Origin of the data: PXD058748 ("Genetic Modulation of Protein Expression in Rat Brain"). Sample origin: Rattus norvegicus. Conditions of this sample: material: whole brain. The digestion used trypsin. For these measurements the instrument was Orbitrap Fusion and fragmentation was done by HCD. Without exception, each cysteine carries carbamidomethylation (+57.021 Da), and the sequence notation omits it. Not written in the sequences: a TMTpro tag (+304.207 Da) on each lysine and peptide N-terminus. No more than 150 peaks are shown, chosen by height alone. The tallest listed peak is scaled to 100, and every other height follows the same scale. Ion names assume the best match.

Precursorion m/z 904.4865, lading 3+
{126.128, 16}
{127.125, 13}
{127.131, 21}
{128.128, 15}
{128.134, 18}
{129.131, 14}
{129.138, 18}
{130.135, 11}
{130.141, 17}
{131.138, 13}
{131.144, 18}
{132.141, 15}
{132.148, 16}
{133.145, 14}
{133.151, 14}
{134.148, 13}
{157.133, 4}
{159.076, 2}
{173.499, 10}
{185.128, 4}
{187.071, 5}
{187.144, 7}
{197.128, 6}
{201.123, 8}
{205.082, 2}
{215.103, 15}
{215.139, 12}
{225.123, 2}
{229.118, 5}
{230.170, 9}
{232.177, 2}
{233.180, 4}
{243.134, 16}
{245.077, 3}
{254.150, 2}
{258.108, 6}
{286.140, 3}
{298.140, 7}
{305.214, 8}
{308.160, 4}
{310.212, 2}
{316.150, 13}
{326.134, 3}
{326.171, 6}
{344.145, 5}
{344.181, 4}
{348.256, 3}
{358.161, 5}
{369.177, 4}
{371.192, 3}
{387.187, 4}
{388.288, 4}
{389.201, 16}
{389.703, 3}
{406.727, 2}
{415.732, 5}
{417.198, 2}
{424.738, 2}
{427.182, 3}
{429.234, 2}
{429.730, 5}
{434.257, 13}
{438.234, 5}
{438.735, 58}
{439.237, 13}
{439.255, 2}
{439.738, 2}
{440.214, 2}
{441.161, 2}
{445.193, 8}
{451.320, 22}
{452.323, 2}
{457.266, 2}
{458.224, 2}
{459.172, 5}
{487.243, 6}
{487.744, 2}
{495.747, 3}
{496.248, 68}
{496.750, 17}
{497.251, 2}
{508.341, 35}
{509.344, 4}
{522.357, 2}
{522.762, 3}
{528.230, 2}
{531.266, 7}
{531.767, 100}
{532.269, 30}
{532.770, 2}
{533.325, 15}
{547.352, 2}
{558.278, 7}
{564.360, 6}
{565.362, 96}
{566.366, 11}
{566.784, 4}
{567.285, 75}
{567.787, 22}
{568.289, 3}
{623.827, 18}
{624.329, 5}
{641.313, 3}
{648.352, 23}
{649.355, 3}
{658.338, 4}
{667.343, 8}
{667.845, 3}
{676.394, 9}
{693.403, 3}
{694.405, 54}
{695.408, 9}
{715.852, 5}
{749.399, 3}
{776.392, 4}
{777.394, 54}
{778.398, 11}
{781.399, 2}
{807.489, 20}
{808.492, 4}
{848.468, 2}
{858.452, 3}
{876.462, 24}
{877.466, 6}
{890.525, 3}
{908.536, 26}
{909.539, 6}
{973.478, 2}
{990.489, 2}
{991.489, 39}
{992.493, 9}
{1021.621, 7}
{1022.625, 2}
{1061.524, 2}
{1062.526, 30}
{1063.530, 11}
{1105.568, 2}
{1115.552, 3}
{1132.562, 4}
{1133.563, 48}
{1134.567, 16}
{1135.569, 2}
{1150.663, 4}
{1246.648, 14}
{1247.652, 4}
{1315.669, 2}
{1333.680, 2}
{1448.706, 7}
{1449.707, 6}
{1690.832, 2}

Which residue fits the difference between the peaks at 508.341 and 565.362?
A difference of 57.021 is observed; it matches glycine (G), residue mass 57.021.

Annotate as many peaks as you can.
126.128 tag reporter, 127.125 tag reporter, 127.131 tag reporter, 128.128 tag reporter, 128.134 tag reporter, 129.131 tag reporter, 129.138 tag reporter, 130.135 tag reporter, 130.141 tag reporter, 131.138 tag reporter, 131.144 tag reporter, 132.141 tag reporter, 132.148 tag reporter, 133.145 tag reporter, 133.151 tag reporter, 134.148 tag reporter, 157.133 internal AL-28, 159.076 internal DA-28, 185.128 internal AL, 187.071 internal DA, 187.144 internal IT-28, 197.128 internal IT-18, 201.123 internal LS, 215.103 internal VD, 215.139 internal IT, 225.123 internal LE-18, 229.118 internal EV, 243.134 internal LE, 245.077 internal DE, 258.108 internal DAA, 286.140 internal VDA, 298.140 internal LSD-18, 305.214 cleaved tag, 316.150 internal LSD, 326.134 internal VDE-18, 326.171 internal EIT-18, 344.145 internal VDE, 344.181 internal EIT, 358.161 internal DLE, 371.192 internal DAAL, 387.187 internal ALSD, 429.234 internal LSDL, 434.257 b1, 445.193 internal SDLE, 451.320 y1, 452.323 y1 isotope, 457.266 internal LEIT, 459.172 internal DEVD, 508.341 y2, 509.344 y2 isotope, 533.325 b2, 547.352 y3-18, 565.362 y3, 566.366 y3 isotope, 648.352 b3, 649.355 b3 isotope, 676.394 y4-18, 694.405 y4, 695.408 y4 isotope, 749.399 a4, 777.394 b4, 778.398 b4 isotope, 807.489 y5, 808.492 y5 isotope, 848.468 a5, 858.452 b5-18, 876.462 b5, 877.466 b5 isotope, 890.525 y6-18, 908.536 y6, 909.539 y6 isotope, 973.478 b6-18, 991.489 b6, 992.493 b6 isotope, 1021.621 y7, 1022.625 y7 isotope, 1062.526 b7, 1063.530 b7 isotope, 1105.568 a8, 1115.552 b8-18, 1133.563 b8, 1134.567 b8 isotope, 1135.569 b8 2nd isotope, 1150.663 y8, 1246.648 b9, 1247.652 b9 isotope, 1315.669 b10-18, 1333.680 b10, 1448.706 b11, 1449.707 b11 isotope, 1690.832 b13

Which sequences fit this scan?
* EVDEVDAALSDLEITLEGGK | high, 99%

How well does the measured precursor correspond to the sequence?
The mass error is -1.2 ppm, as the calculated m/z is 904.4876.

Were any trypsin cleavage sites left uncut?
No site was missed.

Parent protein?
FERM domain containing kindlin 2 (Fermt2, A0A8I6G699), residues 589 to 608.

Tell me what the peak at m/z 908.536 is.
The peak at m/z 908.536 is y6: the last 6 residues (TLEGGK), charge 1+.